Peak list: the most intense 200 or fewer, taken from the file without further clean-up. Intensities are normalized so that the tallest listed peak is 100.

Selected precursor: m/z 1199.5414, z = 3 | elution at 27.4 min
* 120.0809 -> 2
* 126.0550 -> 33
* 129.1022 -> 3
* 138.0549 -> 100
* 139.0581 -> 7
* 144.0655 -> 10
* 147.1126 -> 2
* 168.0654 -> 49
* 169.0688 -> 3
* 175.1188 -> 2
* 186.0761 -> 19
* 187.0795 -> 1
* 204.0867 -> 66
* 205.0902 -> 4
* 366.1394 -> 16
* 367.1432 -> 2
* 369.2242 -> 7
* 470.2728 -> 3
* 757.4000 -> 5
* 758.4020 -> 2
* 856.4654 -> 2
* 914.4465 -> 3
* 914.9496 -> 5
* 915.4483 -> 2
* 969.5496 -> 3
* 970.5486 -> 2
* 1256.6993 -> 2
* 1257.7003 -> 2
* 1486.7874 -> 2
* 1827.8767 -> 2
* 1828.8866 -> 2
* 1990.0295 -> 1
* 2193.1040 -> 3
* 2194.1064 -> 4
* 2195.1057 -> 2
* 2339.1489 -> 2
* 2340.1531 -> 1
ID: FIN[Glycan:HexNAc4Hex4Fuc1]ETESTVIVTWTPPR
How sure: 90%
PTMs: an N-glycan of composition HexNAc4Hex4Fuc1 on N3
Molecular formula: C153H242N26O72
Intensity explained: 86%
From protein: Fibronectin (FN1, Q28377)
Protein positions: 1005-1021
Fragment ions:
175.1188	y1
369.2242	y3
470.2728	y4
757.4000	y6
856.4654	y7
969.5496	y8
1256.6993	y11
1486.7874	y13
138.0549	HexNAc fragment
144.0655	HexNAc fragment
168.0654	HexNAc-2H2O
186.0761	HexNAc-H2O
204.0867	HexNAc
366.1394	HexHexNAc
1990.0295	Y0
2193.1040	Y1
2339.1489	Y1+Fuc
120.0809	immonium F
139.0581	HexNAc fragment 13C
169.0688	HexNAc-2H2O 13C
187.0795	HexNAc-H2O 13C
205.0902	HexNAc 13C
367.1432	HexHexNAc 13C
758.4020	y6 13C
970.5486	y8 13C
1257.7003	y11 13C
2194.1064	Y1 13C
2195.1057	Y1 13C2
2340.1531	Y1+Fuc 13C

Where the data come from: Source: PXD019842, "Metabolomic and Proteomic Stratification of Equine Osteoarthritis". Biological source: Equus caballus. Conditions of this sample: material: synovial fluid; extract: ProteoMiner depleted. enzyme=trypsin. Measurements were performed with Q Exactive as the instrument.